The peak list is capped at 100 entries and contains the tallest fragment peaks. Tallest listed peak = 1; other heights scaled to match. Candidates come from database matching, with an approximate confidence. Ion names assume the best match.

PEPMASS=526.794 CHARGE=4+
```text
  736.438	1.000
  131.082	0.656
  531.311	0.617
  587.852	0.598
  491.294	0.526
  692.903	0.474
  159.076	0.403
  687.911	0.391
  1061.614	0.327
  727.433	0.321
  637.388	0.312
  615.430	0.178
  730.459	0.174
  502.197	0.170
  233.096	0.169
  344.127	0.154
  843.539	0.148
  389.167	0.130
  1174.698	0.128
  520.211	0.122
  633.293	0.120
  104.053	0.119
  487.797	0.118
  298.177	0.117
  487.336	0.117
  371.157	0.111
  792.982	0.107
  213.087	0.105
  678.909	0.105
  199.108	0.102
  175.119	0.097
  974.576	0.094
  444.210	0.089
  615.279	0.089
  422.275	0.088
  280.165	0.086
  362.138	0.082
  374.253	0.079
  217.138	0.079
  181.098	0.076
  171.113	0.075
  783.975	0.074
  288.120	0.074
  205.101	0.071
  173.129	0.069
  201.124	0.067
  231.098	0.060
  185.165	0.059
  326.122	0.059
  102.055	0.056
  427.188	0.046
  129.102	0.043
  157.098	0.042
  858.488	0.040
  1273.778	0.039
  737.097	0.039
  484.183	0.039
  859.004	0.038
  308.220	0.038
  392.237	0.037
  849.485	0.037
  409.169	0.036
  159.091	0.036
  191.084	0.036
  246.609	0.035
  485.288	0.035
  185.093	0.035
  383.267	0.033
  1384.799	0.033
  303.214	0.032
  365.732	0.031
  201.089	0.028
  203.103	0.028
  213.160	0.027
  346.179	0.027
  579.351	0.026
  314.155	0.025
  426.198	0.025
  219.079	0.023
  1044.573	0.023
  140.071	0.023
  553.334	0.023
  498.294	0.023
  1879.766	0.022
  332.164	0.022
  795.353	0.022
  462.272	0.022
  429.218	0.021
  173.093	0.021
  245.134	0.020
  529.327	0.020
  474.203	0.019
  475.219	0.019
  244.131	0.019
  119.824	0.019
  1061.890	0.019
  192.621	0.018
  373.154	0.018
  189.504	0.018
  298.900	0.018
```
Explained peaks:
y1 +R 175.12
y2 +K 303.21
y3 +A 374.25
y4 +L 487.34
y5 +K 615.43
y5 2+ 308.22
y6 +D 730.46
y6 2+ 365.73
y7 +L 843.54
y7 2+ 422.28
y8 +M 974.58
y8 2+ 487.80
y9 +S 1061.61
y9 2+ 531.31
y10 +I 1174.70
y10 2+ 587.85
y10 3+ 392.24
y11 +V 1273.78
y11 2+ 637.39
y12 2+ +T 687.91
y13 2+ +P 736.44
y13 3+ 491.29
y14 2+ +L 792.98
b2 +SA 159.08
b3 +E 288.12
b4 +T 389.17
b5 +M 520.21
b6 +L 633.29
y12-H2O 2+ 678.91
y13-H2O 2+ 727.43
y14-H2O 2+ 783.98
b4-H2O 371.16
b5-H2O 502.20
b6-H2O 615.28
a2 131.08
internal-PT-CO 171.11
internal-AE-CO 173.09
internal-TV-CO 173.13
internal-PT-H2O 181.10
internal-VI-CO 185.17
internal-SM-CO 191.08
internal-PT 199.11
internal-AE 201.09
internal-TV 201.12
internal-ET-CO 203.10
internal-TM-CO 205.10
internal-ET-H2O 213.09
internal-VI 213.16
internal-ML-CO 217.14
internal-SM 219.08
internal-ET 231.10
internal-TM 233.10
internal-DK 244.13
internal-ML 245.13
internal-PTV-H2O 280.17
internal-PTV 298.18
internal-ISM-H2O 314.16
internal-ISM 332.16
internal-ETM-H2O 344.13
internal-TML 346.18
internal-ETM 362.14
internal-ETML 475.22
internal-PTVIS 498.29
E immonium 102.06
M immonium 104.05
Call: SAETMLPTVISMLDKLAKR
ID confidence: near certain
Mods: none
Elemental formula: C91H162N24O28S2
Backbone bonds with an ion: 17 of 18
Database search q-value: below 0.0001
Stretches of unproven order: S1-A2

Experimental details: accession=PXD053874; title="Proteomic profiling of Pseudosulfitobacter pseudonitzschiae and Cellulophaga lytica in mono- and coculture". Organisms in this study: Cellulophaga lytica and Pseudosulfitobacter pseudonitzschiae. Recorded for this sample: material: cells from agar colonies; medium: RMAR agar (1.2% agar). Proteins were cut into peptides with trypsin. Fragmentation was carried out by HCD, with Orbitrap Exploris 480 as the instrument.